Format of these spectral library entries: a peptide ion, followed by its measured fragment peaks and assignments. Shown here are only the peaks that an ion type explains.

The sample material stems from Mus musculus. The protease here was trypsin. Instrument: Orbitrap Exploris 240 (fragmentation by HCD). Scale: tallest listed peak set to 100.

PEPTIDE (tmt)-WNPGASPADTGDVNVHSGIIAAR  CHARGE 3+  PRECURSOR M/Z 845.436
110.071	89	immonium H
169.097	12	int PA
175.119	42	y1+
230.169	100	cleaved tag
284.124	29	int PAD
412.740	20	y8++
416.250	20	b1+
502.292	16	a2+
530.292	66	b2+
557.220	19	int PADTGD
600.381	30	y6+
684.366	26	b4+
687.413	71	y7+
755.402	58	b5+
814.439	14	a6+
824.475	83	y8+
842.435	83	b6+
923.542	29	y9+
1010.523	16	b8+
1037.584	39	y10+
1125.553	23	b9+
1136.652	15	y11+
1308.697	12	y13+
1398.650	18	b12+
Confidence: confident